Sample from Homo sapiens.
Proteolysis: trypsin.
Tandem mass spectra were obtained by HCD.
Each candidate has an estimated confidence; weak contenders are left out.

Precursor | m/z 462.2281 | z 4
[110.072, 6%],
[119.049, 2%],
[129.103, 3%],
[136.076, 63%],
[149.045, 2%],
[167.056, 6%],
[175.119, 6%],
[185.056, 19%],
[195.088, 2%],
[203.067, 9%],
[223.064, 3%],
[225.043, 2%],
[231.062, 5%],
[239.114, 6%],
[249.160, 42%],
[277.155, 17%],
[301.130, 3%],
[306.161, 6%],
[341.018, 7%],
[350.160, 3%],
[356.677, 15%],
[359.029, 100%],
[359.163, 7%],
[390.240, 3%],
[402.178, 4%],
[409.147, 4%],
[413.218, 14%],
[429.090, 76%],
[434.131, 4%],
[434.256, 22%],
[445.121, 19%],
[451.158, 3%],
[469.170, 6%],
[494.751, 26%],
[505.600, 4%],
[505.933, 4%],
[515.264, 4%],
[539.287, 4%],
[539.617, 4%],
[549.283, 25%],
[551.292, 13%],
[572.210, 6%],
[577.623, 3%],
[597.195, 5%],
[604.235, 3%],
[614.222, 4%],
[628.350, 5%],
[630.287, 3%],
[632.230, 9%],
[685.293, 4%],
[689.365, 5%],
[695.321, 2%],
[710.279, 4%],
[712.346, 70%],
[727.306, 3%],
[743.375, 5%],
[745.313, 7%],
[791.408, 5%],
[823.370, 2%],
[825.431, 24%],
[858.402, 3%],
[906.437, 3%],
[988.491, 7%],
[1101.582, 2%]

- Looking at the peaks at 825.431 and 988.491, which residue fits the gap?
  The spacing comes out at 163.060. That corresponds to tyrosine (Y), residue mass 163.063.

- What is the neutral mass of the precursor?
  Take the m/z, subtract 1.00728, multiply what remains by 4, and you get 1844.883 Da.

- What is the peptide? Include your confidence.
  DDTHYLLYIYDKMR, 99%

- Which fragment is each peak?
  y1 175.119; y2 306.161; y3 434.256; y4 549.283; y5 712.346; y5^2+ 356.677; y6 825.431; y6^2+ 413.218; y7 988.491; y7^2+ 494.751; y8 1101.582; y8^2+ 551.292; y10^2+ 689.365; y11^3+ 505.600; y12^3+ 539.287; y13^3+ 577.623; b2 231.062; b4 469.170; b5 632.230; b6 745.313; b7 858.402; y5-NH3 695.321; b4-H2O 451.158; b5-H2O 614.222; b6-H2O 727.306; a2 203.067; a5 604.235; int. TH 239.114; int. YL-CO 249.160; int. YL 277.155; int. HY 301.130; int. YLL 390.240; int. THY 402.178; int. THYL 515.264; H immonium 110.072; Y immonium 136.076; y11^3+ M+1 505.933; y12^3+ M+1 539.617

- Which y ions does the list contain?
  y1, y2, y3, y4, y5, y6, y7, y8, y10, y11, y12 and y13.

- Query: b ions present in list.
  b2, b4, b5, b6 and b7.

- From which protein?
  Exosome complex component 10 (EXOSC10, Q01780), residues 439 to 452.